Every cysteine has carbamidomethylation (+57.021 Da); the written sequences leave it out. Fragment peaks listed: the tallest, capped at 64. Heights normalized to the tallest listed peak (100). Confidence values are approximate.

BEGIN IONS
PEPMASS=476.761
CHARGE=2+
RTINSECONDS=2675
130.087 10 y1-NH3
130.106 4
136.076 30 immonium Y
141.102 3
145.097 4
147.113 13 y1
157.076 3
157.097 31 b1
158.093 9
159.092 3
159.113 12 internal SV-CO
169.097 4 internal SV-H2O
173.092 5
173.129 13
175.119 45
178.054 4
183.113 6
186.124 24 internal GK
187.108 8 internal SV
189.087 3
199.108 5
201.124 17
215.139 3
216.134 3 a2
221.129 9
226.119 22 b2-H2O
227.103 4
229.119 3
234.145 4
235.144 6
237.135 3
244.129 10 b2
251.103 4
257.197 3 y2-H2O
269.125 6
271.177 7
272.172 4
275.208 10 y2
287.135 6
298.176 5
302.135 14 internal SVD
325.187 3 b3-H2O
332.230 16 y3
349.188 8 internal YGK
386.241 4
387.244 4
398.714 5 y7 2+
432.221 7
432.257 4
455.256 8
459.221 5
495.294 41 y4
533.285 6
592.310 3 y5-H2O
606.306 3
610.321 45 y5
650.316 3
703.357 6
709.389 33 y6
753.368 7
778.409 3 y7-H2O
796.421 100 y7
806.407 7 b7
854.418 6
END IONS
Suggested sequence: [+43.0058]-LSVDYGKK
Chance of being right: 85%
Matched intensity: 65%
Order not shown by the fragments: none

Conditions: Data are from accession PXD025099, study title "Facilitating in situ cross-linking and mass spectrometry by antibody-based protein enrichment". Origin (species): Homo sapiens. Sample conditions: treatment: no cross-linker; extract: anti-CCT antibody immunoprecipitation. Proteins were digested with trypsin. The mass spectrometer used was Q Exactive HF, with HCD as the fragmentation method.